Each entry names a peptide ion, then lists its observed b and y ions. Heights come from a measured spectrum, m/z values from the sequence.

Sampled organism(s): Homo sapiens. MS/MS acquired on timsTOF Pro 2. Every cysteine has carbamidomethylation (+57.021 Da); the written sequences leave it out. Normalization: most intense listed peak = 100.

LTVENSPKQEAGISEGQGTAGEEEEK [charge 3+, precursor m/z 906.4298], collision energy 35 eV
{276.155, 72}(y2)  {534.241, 70}(y4)  {539.238, 65}(y10(2+))  {563.791, 65}(b10(2+))  {567.749, 69}(y11(2+))  {599.309, 100}(b11(2+))  {632.270, 57}(y12(2+))  {644.325, 48}(b6)
{663.283, 30}(y5)  {675.786, 77}(y13(2+))  {684.362, 63}(b13(2+))  {720.305, 29}(y6)  {727.878, 59}(b14(2+))  {760.839, 29}(y15(2+))  {791.342, 47}(y7)  {792.399, 91}(b15(2+))
{796.358, 63}(y16(2+))  {820.910, 80}(b16(2+))  {884.939, 100}(b17(2+))  {892.389, 65}(y8)  {913.450, 50}(b18(2+))  {949.411, 34}(y9)  {963.974, 39}(b19(2+))  {999.492, 57}(b20(2+))
{1028.003, 39}(b21(2+))  {1037.482, 55}(y20(2+))  {1077.469, 64}(y10)  {1126.574, 7}(b10)  {1134.491, 89}(y11)  {1138.020, 43}(y22(2+))  {1157.046, 38}(b23(2+))  {1197.611, 37}(b11)
{1202.541, 45}(y23(2+))  {1252.075, 73}(y24(2+))  {1263.534, 31}(y12)  {1286.088, 51}(b25(2+))  {1350.566, 33}(y13)  {1367.717, 37}(b13)  {1454.749, 39}(b14)

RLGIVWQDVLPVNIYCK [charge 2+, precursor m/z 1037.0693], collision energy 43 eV
{470.207, 98}(y3)  {539.366, 83}(b5)  {583.291, 54}(y4)  {893.455, 57}(y7)  {1067.600, 20}(b9)  {1105.607, 36}(y9)  {1180.684, 67}(b10)  {1220.634, 30}(y10)
{1376.805, 100}(b12)

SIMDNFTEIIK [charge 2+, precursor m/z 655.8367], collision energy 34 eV
{260.197, 31}(y2)  {332.164, 50}(b3)  {373.281, 63}(y3)  {447.191, 94}(b4)  {603.371, 75}(y5)  {708.302, 50}(b6)  {750.440, 82}(y6)  {864.483, 80}(y7)
{938.392, 27}(b8)  {979.509, 100}(y8)  {1110.550, 97}(y9)  {1223.634, 5}(y10)

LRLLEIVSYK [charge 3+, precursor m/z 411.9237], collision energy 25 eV
{270.192, 25}(b2)  {310.176, 25}(y2)  {383.277, 9}(b3)  {397.208, 54}(y3)  {496.277, 100}(y4)  {496.361, 23}(b4)  {609.361, 14}(y5)  {625.403, 39}(b5)
{738.403, 3}(y6)  {738.487, 30}(b6)